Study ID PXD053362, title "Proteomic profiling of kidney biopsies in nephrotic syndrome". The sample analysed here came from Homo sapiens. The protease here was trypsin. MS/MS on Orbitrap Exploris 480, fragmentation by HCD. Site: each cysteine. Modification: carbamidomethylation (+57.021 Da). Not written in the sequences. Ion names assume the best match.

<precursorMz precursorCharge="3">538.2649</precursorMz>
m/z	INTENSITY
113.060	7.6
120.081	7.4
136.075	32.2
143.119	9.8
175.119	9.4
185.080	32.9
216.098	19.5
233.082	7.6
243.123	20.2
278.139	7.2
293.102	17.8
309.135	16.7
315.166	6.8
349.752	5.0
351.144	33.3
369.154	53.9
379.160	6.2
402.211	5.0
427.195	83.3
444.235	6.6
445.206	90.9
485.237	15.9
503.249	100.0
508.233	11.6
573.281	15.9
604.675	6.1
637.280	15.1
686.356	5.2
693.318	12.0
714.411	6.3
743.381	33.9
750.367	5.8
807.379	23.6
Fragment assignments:
175.119,y1
508.233,y3
637.280,y4
750.367,y5
807.379,y6
216.098,b2
315.166,b3
693.318,b6
444.235,y3-CH4SO
573.281,y4-CH4SO
743.381,y6-CH4SO
136.075,Y immonium
Sequence: SQVTNYLGIEWM[Oxidation]R
Confidence: 99%
Elemental formula: C71H109N19O22S | Theoretical neutral mass: 1611.7715 Da | Mass error: +0.8 ppm | Explained intensity: 26% | Bond coverage: 8 of 12 | Organism: Homo sapiens | Measured neutral mass: 1611.773 Da